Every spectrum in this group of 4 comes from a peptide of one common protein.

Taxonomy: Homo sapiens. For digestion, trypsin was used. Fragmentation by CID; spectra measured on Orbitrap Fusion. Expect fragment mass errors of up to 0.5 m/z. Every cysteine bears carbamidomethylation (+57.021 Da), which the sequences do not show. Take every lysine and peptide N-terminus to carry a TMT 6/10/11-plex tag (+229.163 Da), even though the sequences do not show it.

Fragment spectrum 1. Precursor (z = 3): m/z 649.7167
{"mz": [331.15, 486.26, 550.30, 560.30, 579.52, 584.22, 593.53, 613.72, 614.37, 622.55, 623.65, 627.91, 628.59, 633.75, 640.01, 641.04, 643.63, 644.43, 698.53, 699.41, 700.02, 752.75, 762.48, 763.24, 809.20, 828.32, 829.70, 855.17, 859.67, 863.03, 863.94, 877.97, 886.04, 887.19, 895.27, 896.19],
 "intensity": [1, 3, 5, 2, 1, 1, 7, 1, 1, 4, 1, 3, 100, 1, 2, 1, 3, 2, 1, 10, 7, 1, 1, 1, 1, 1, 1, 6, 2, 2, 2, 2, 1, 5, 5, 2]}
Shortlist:
1. TIGILTKPDLM(+15.99)DR, confident
What each peak is:
550.30: y4
593.53: b7²⁺
887.19: b12²⁺
699.41: b9²⁺ or a5

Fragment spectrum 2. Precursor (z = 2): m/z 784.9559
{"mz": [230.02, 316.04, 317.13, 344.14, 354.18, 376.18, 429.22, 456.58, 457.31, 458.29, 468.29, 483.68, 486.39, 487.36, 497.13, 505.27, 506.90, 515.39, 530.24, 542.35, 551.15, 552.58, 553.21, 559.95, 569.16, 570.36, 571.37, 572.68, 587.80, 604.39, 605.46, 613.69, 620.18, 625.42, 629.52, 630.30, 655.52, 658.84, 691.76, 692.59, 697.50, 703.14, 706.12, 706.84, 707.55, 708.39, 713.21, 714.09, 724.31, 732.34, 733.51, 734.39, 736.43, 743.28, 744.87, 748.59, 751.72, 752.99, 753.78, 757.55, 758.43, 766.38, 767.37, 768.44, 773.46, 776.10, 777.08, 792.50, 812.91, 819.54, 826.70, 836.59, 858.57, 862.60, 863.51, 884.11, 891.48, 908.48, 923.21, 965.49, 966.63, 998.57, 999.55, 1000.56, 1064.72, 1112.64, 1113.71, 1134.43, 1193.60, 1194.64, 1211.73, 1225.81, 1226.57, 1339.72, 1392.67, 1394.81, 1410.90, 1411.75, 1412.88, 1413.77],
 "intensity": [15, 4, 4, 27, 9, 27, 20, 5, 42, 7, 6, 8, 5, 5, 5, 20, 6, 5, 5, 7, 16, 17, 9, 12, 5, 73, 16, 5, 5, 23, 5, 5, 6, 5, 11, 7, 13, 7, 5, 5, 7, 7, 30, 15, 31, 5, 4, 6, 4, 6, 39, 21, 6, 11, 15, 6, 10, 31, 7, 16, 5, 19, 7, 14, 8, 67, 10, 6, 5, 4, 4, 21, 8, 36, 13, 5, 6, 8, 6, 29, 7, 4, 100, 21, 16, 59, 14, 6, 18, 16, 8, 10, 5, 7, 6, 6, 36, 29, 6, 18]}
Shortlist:
1. NIIHEEVEK, confident
What each peak is:
376.18: y1
505.27: y2
604.39: y3
733.51: y4
862.60: y5
999.55: y6
1112.64: y7
1225.81: y8
344.14: b1
457.31: b2
570.36: b3
707.55: b4
836.59: b5
965.49: b6
1064.72: b7
1193.60: b8
553.21: b3-NH3
819.54: b5-NH3
429.22: a2
542.35: a3
776.10: p-H2O²⁺
458.29: b2+i
571.37: b3+i
605.46: y3+i
708.39: b4+i
734.39: y4+i
863.51: y5+i
966.63: b6+i
1000.56: y6+i
1113.71: y7+i
1194.64: b8+i

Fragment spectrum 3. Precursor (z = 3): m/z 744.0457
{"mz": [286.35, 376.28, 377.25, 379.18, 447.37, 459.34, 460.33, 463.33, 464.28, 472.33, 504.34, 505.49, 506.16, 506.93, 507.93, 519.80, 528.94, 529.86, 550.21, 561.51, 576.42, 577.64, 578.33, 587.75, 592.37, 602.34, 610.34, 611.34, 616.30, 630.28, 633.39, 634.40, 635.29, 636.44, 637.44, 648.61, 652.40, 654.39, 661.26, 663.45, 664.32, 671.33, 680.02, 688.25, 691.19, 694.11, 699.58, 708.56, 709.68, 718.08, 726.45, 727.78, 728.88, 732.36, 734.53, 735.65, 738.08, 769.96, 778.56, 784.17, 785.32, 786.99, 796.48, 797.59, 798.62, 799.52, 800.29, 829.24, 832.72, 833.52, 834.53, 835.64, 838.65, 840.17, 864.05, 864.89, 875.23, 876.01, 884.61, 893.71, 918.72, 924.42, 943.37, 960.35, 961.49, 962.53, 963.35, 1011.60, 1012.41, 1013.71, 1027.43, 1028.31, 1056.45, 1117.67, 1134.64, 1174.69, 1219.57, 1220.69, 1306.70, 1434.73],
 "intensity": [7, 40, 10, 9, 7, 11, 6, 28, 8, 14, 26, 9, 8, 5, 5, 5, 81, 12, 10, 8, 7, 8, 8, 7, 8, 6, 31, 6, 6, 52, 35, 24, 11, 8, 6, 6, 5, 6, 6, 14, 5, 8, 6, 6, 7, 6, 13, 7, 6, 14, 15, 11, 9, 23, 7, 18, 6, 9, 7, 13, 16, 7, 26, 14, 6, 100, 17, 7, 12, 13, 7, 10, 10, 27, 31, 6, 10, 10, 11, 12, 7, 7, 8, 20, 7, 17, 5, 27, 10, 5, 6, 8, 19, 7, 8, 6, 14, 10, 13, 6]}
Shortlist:
1. AMGPENNLYSQYEQK, confident
What each peak is:
376.28: y1
504.34: y2
633.39: y3
796.48: y4
924.42: y5
1011.60: y6
1174.69: y7
587.75: y7²⁺
943.37: b7
472.33: b7²⁺
1056.45: b8
528.94: b8²⁺
1219.57: b9
610.34: b9²⁺
1306.70: b10
1434.73: b11
718.08: b11²⁺
799.52: b12²⁺
864.05: b13²⁺
616.30: y3-NH3
519.80: b8-H2O²⁺
377.25: y1+i
505.49: y2+i
797.59: y4+i
1012.41: y6+i
1220.69: b9+i

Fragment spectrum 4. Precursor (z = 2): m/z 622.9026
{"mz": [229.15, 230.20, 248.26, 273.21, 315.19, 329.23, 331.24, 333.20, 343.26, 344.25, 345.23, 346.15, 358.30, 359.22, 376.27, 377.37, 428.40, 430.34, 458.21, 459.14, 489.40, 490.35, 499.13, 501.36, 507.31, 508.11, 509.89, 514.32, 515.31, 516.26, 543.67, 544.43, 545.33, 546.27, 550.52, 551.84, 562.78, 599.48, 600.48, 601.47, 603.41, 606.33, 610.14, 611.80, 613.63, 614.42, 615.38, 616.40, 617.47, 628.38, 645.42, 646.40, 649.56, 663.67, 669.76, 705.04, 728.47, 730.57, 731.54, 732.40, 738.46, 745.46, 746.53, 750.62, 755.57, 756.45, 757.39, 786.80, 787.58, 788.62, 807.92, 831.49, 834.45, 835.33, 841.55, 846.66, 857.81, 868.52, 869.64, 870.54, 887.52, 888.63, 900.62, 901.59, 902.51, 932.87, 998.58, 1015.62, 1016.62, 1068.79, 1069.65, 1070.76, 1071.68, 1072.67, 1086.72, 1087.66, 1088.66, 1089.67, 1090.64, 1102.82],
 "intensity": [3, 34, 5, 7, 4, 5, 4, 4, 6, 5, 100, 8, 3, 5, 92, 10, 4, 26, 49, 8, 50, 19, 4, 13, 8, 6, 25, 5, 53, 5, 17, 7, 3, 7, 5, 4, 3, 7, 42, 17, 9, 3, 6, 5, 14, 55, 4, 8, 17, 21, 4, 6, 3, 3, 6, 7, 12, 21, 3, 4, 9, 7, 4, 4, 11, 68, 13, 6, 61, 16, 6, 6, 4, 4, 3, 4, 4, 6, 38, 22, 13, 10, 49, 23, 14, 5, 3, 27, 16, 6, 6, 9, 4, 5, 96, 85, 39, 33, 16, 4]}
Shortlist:
1. DIGLQIK, confident
What each peak is:
376.27: y1
489.40: y2
617.47: y3
730.57: y4
787.58: y5
900.62: y6
345.23: b1
458.21: b2
515.31: b3
628.38: b4
756.45: b5
869.64: b6
358.30: y1-H2O
359.22: y1-NH3
599.48: y3-H2O
738.46: b5-H2O
430.34: a2
728.47: a5
841.55: a6
377.37: y1+i
459.14: b2+i
490.35: y2+i
516.26: b3+i
731.54: y4+i
757.39: b5+i
788.62: y5+i
870.54: b6+i
901.59: y6+i

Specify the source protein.
Interferon-induced GTP-binding protein Mx2 (MX2, P20592).

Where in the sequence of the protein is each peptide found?
AMGPENNLYSQYEQK (82-96), DIGLQIK (240-246), TIGILTKPDLMDR (289-301), NIIHEEVEK (474-482).

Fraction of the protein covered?
44 out of 715 residues (6%).